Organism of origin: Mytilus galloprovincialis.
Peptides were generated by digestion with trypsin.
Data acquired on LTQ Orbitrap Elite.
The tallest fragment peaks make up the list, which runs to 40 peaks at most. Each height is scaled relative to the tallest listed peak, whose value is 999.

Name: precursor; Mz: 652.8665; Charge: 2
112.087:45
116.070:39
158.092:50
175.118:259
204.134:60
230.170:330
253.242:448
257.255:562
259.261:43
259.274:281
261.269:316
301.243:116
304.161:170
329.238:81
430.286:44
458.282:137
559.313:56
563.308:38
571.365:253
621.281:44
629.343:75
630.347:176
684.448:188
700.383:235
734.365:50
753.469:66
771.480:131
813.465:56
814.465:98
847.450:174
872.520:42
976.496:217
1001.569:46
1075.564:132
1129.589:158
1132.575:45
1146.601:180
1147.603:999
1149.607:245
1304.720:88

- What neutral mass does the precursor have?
  Result 1303.718 Da; calc: (m/z − 1.00728) × 2.

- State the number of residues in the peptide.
  Residues: 9.

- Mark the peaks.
  175.12 [y1 +R], 621.28 [y5], 734.37 [y6 +I], 847.45 [y7 +I], 976.50 [y8 +E], 329.24 [b1 +(tmt)-V], 458.28 [b2 +E], 571.37 [b3 +I], 684.45 [b4 +I], 158.09 [y1-NH3], 301.24 [a1], 430.29 [a2], 1304.72 [p], 112.09 [imm(R-NH3)], 230.17 [cleaved tag]

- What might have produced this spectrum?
  1) (tmt)-VEIITETDR - confident, 99%